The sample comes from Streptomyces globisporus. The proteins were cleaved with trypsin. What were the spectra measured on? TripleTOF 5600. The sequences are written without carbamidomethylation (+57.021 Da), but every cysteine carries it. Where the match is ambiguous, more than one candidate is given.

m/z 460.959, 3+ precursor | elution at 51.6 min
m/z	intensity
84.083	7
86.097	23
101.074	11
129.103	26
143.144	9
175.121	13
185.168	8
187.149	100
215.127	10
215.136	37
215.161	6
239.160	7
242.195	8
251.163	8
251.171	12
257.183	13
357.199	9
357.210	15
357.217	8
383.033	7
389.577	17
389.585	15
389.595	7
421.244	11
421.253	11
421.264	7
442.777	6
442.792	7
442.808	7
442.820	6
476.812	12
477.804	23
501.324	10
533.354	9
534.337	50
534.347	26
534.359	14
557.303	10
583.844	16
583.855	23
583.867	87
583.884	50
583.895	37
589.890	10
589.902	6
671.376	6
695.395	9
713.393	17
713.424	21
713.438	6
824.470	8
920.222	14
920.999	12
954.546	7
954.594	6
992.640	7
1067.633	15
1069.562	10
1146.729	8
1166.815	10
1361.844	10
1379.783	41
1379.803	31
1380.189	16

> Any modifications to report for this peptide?
No, there is none to report.

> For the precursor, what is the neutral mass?
Using (m/z − 1.00728) × 3, the mass is 1379.855 Da.

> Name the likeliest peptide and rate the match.
  TLVLLKPDAVRR: 99%

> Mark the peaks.
y1 (175.121) | y4 (501.324) | y4++ (251.163) | y6 (713.393) | y6++ (357.210) | y7++ (421.253) | y8 (954.594) | y8++ (477.804) | y9++ (534.337) | y10++ (583.867) | y10+++ (389.585) | b2 (215.136) | y6-H2O (695.395) | y7-NH3 (824.470) | imm. L/I (86.097)